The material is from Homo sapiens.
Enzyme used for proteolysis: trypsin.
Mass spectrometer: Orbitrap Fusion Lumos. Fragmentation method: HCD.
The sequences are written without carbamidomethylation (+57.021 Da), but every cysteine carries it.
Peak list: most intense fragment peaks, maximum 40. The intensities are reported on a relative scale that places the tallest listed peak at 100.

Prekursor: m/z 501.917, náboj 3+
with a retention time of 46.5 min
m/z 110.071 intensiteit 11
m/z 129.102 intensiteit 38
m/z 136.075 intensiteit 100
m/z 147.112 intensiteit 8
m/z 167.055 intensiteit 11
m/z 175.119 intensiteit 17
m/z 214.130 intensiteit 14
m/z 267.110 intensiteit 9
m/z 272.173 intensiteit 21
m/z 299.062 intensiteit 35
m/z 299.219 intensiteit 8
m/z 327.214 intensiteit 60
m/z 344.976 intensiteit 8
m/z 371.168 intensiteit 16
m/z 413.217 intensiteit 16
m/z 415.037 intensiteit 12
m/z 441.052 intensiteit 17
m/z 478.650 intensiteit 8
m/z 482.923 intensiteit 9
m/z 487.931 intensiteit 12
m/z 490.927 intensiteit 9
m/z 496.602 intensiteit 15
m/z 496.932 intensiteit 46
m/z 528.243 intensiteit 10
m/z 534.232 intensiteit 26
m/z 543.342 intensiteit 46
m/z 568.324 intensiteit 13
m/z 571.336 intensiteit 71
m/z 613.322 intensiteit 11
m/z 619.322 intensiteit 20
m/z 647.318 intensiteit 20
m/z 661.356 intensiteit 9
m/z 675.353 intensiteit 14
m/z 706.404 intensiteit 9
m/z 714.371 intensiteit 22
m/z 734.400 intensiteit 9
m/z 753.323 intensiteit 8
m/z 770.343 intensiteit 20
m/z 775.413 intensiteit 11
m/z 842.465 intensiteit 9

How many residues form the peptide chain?
The peptide is 12 residues long.

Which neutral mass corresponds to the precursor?
Neutral mass = 3 × (m/z − 1.00728) = 1502.729 Da.

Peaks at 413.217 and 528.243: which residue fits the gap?
The spacing of 115.026 matches aspartate (D), whose residue mass is 115.027.

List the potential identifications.
GRLPFYNQDHEK 0.99

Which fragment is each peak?
147.112: y1
413.217: y3
528.243: y4
770.343: y6
214.130: b2
327.214: b3
571.336: b5
734.400: b6
129.102: y1-H2O
753.323: y6-NH3
299.219: a3
543.342: a5
706.404: a6
267.110: internal-HE
110.071: H immonium
136.075: Y immonium

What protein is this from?
RAC-gamma serine/threonine-protein kinase (AKT3, Q9Y243), residues 342 to 353; the same sequence is also encoded elsewhere (other genes: 1).

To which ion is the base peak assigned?
Ion: Y immonium. m/z: 136.075. Corresponds to the immonium ion of tyrosine.

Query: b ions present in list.
b2, b3, b5 and b6.

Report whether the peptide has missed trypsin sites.
1 missed, following R2.